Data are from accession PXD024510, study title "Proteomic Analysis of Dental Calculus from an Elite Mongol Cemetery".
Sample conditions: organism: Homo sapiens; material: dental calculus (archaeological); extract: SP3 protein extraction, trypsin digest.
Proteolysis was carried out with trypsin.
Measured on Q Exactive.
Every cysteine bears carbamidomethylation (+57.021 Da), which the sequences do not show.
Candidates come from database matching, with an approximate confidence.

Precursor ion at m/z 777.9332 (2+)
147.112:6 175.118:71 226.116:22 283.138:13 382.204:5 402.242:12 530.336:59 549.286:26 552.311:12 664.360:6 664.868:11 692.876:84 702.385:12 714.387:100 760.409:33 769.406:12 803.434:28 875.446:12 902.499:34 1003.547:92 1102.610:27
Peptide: AVGPQVTVTGDGVARK [99%]
Molecular formula: C66H115N21O22
Monoisotopic mass: 1553.8526 Da
Matched intensity: 59%
Cleavages seen: 9 of 15
Precursor neutral mass: 1553.852 Da
Order not fixed by the main ion series: A1-V2, P4-Q5, G10-D11, G12-R15
What each peak is: 147.112: y1+, 530.336: y5+, 702.385: y7+, 803.434: y8+, 902.499: y9+, 1003.547: y10+, 1102.610: y11+, 664.360: y13++, 692.876: y14++, 552.311: b6+, 226.116: int. PQ, 283.138: int. GPQ, 382.204: int. VGPQ